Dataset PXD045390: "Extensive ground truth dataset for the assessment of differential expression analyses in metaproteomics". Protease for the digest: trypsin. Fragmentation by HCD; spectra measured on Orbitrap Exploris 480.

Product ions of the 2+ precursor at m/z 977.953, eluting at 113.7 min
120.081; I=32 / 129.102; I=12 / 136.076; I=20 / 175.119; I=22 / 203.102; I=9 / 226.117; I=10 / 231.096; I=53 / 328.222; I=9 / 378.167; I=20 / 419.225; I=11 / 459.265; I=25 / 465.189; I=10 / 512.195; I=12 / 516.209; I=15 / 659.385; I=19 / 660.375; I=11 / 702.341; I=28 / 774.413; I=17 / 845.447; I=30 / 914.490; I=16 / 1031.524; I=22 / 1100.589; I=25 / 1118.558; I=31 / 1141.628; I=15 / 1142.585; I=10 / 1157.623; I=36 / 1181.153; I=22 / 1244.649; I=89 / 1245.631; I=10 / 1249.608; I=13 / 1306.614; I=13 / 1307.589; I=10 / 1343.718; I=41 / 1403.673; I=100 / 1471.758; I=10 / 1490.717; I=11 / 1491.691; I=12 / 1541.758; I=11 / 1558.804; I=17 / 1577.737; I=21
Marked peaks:
ion	m/z
y1 +R	175.119
y4 +GNL	459.265
y6 +SI	659.385
y7 +D	774.413
y8 +A	845.447
y9 +W	1031.524
y10 +S	1118.558
y11 +M	1249.608
y12 +G	1306.614
y13 +P	1403.673
y13(2+)	702.341
y14 +S	1490.717
y15 +S	1577.737
b2 +TE	231.096
b3 +F	378.167
b4 +S	465.189
a2	203.102
imm F	120.081
Putative peptide: TEFSSPGMSWADSIGNLR
Reliability: near certain, 99%
Mods: none
Theoretical neutral mass: 1953.8891 Da
Cleavages seen: 13 of 17
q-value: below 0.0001
Precursor neutral mass: 1953.891 Da